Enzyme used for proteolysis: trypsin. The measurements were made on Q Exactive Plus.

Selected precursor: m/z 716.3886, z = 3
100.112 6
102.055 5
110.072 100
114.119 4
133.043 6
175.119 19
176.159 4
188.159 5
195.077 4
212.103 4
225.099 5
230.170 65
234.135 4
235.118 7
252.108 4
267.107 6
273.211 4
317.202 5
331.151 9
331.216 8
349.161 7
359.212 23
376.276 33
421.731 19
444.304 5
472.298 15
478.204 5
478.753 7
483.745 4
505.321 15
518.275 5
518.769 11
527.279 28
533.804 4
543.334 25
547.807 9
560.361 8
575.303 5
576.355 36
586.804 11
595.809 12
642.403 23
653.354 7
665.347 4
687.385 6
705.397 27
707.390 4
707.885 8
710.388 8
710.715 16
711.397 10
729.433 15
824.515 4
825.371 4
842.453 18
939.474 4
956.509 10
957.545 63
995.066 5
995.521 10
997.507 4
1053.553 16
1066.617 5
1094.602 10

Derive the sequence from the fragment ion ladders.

Precursor at m/z 716.3886 and 3+, hence neutral mass 2146.144 Da.

Beginning at water plus a proton (19.018), read the y ions from the C-terminus:
y1 376.276: +357.258 = K(+229.16)
y2 505.321: +129.045 = E
y3 576.355: +71.034 = A
y4 705.397: +129.042 = E
y5 842.453: +137.056 = H
y7 1053.553: +211.100 = a mass that would fit N + P
Delta mass, final y ion to intact peptide (MH+): 1093.60 = an open gap

b ions in order from the N-terminus, measured from a proton (1.007):
b1 359.212: +358.205 = E with the terminal +229.16
b2 472.298: +113.086 = L/I
b3 543.334: +71.036 = A
b4 642.403: +99.069 = V
b5 729.433: +87.030 = S
b7 957.545: +228.112 = a mass that would fit D + L/I, or E + V, or M + P
b8 1094.602: +137.057 = H

That gives (tmt)-ELAVS[228.112]H[211.100]HEAEK(tmt); these steps do not settle the rest. L stands for leucine or isoleucine, which have the same mass.

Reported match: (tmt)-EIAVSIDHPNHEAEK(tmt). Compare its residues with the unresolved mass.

228.112: ID, 228.111 by calculation
211.100: PN, 211.096 by calculation
Whole peptide: calculated 2146.142 Da, measured 2146.144.

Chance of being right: 0.99
Labelled peaks: 376.276 is y1+, 505.321 is y2+, 576.355 is y3+, 705.397 is y4+, 842.453 is y5+, 421.731 is y5++, 478.753 is y6++, 1053.553 is y7+, 527.279 is y7++, 595.809 is y8++, 359.212 is b1+, 472.298 is b2+, 543.334 is b3+, 642.403 is b4+, 729.433 is b5+, 957.545 is b7+, 1094.602 is b8+, 547.807 is b8++, 653.354 is b10++, 687.385 is y4-H2O+, 939.474 is y6-NH3+, 518.275 is y7-H2O++, 518.769 is y7-NH3++, 586.804 is y8-H2O++, 824.515 is b6-H2O+, 331.216 is a1+, 444.304 is a2+, 710.388 is prec-H2O+++, 710.715 is prec-NH3+++, 212.103 is internal PN, 235.118 is internal HP, 252.108 is internal NH, 267.107 is internal HE, 349.161 is internal HPN, 478.204 is internal PNHE, 102.055 is imm(E), 110.072 is imm(H), 230.170 is tag ion